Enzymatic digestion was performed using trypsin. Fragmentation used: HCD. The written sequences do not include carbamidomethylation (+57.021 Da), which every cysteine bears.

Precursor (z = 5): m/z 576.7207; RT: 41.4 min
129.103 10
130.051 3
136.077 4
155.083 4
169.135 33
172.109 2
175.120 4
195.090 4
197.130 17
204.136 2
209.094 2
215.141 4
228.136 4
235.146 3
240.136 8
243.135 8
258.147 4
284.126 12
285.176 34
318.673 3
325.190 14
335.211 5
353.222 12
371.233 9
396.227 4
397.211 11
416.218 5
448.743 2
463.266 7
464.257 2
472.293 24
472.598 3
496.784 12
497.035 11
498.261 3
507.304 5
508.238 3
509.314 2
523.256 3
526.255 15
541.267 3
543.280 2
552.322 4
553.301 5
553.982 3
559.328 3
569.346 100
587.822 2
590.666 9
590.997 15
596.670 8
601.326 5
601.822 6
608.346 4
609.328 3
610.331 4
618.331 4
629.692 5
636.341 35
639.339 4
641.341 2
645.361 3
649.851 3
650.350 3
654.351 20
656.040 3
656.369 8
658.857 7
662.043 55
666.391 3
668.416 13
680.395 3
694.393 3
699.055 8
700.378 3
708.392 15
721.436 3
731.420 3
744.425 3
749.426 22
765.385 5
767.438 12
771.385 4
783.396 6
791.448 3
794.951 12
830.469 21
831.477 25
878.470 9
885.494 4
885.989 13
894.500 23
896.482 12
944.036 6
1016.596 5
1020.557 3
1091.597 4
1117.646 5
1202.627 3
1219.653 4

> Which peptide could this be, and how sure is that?
EKLPGELEPVQATQNKTGKYVPPSLR [secure]

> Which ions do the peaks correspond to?
ion	m/z
Y immonium	136.08
int(PG)	155.08
int(PV-28)	169.14
y1	175.12
int(PV)	197.13
int(EL-28)	215.14
y4-17^2+	228.14
b2-18	240.14
int(EL)	243.14
b2	258.15
int(PGE)	284.13
y5^2+	285.18
b6-18^2+	318.67
int(PVQ)	325.19
b3-18	353.22
b3	371.23
int(PVQA)	396.23
int(LPGE)	397.21
b8^2+	448.74
y4	472.29
int(PGELE)	526.26
y5-17	552.32
y15^3+	553.98
y10^2+	559.33
y5	569.35
y16^3+	596.67
y17^3+	629.69
b6-18	636.34
b6	654.35
y18^3+	662.04
y6	668.42
y12^2+	680.40
y13^2+	744.43
b7-18	749.43
b7	767.44
y14^2+	794.95
y15^2+	830.47
y7	831.48
b8-18	878.47
y16-18^2+	885.49
y16-17^2+	885.99
y16^2+	894.50
b8	896.48
y17^2+	944.04
y9	1016.60
y10	1117.65

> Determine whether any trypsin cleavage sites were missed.
Missed cleavage count: 3; located after K2, K16 and K19.

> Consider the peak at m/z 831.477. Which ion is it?
Ion: y7. m/z: 831.477. Corresponds to the last 7 residues (YVPPSLR), charge 1+.

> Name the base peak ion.
m/z: 569.346 | Ion: y5 | Description: the last 5 residues (PPSLR), charge 1+

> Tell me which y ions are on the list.
y1, y4, y5, y6, y7, y9, y10, y12, y13, y14, y15, y16, y17 and y18.